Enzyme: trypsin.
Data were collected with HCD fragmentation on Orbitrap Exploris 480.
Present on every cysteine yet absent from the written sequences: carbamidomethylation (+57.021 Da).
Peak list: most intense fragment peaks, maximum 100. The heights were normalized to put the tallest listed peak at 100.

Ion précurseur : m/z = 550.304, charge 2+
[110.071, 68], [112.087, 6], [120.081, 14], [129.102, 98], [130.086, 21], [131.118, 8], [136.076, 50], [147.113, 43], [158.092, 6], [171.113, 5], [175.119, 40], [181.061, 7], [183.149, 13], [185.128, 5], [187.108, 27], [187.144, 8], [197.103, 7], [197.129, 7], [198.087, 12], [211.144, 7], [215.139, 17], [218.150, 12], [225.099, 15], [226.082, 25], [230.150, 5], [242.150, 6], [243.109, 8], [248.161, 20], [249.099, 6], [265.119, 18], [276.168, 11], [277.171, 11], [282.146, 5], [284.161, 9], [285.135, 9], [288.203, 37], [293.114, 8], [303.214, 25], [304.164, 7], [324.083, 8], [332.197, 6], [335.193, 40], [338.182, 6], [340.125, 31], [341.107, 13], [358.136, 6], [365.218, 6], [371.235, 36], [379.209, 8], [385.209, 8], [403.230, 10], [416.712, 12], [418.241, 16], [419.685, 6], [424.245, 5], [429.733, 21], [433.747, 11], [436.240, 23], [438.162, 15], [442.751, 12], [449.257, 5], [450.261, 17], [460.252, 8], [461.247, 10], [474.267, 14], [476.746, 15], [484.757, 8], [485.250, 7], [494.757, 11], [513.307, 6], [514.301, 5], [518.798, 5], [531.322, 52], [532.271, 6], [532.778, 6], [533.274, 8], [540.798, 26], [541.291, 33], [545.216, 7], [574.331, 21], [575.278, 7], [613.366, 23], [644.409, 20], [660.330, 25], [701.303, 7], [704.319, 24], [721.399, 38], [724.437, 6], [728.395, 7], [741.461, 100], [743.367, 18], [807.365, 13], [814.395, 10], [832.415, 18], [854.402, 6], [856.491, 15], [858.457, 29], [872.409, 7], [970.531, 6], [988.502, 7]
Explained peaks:
| m/z | ion |
|---|---|
| 147.113 | y1 |
| 303.214 | y2 |
| 418.241 | y3 |
| 531.322 | y4 |
| 644.409 | y5 |
| 741.461 | y6 |
| 371.235 | y6(2+) |
| 856.491 | y7 |
| 970.531 | y8 |
| 243.109 | b2 |
| 358.136 | b3 |
| 476.746 | b8(2+) |
| 129.102 | y1-H2O |
| 130.086 | y1-NH3 |
| 514.301 | y4-NH3 |
| 724.437 | y6-NH3 |
| 225.099 | b2-H2O |
| 226.082 | b2-NH3 |
| 340.125 | b3-H2O |
| 341.107 | b3-NH3 |
| 438.162 | b4-NH3 |
| 540.798 | p-H2O(2+) |
| 541.291 | p-NH3(2+) |
| 112.087 | imm. R-NH3 |
Ranked matches:
  QNDPLLDRK isolated at M+1 (prob. 90%)
PTMs: none
Intensity explained: 38%
Measured neutral mass: 1098.593 Da (M+1 peak)
Looks chimeric with: IQHFISQAR (2+, m/z 550.30): y1 175.119, b2 242.150, b3 379.209, y4 461.247, y5 574.331, y6 721.399, y7 858.457